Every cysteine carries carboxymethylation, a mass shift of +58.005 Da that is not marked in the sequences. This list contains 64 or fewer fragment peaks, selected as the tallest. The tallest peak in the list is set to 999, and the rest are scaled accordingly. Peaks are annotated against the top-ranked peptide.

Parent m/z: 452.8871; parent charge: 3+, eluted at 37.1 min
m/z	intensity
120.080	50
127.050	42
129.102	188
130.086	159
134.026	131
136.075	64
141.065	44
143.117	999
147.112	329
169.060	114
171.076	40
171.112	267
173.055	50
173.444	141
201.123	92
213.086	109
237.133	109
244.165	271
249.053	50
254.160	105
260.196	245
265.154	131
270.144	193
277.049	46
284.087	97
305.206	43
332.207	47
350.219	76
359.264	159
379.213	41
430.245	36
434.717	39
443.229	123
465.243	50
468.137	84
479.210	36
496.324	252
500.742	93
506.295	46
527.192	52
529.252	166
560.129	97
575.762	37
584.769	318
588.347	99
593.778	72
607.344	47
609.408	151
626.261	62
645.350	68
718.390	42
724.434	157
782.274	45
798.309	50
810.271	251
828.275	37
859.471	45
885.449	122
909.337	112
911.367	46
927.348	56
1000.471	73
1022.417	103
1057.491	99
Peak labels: y1-H2O 129.102, y1-NH3 130.086, a2 143.117, y1 147.112, b2 171.112, internal-GD 173.055, internal-HV 237.133, internal-DC-CO 249.053, y2 260.196, internal-DC 277.049, y5++ 305.206, internal-IHV 350.219, y3 359.264, y7-NH3++ 434.717, y7++ 443.229, internal-DIHV 465.243, y4 496.324, y8++ 500.742, internal-CDIH 527.192, y9++ 529.252, y10-H2O++ 584.769, y10++ 593.778, y5 609.408, y6 724.434, y7 885.449, y8 1000.471, y9 1057.491
Ranking: {"AVEGDCDIHVLK": 0.99}
Monoisotopic mass: 1355.6391 Da; Precursor error: +0.3 ppm; Cleavages seen: 10 of 11; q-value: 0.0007; Protein: Alpha-2-HS-glycoprotein (AHSG, P12763); Protein's organism: Bos taurus; Neutral mass: 1355.639 Da; Termini: one end was not made by the enzyme; Residues the ladder does not order: A1-V2

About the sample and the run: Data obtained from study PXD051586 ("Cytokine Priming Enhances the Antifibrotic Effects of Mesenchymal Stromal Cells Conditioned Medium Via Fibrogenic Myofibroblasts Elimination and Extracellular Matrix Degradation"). The specimen is from Homo sapiens. Sample conditions: strain: adipose-derived mesenchymal stromal cells; material: conditioned medium; treatment: none (resting); extract: proteins retained on 3 kDa filter. The sample was digested using trypsin. The experiment used Orbitrap Fusion as its mass spectrometer.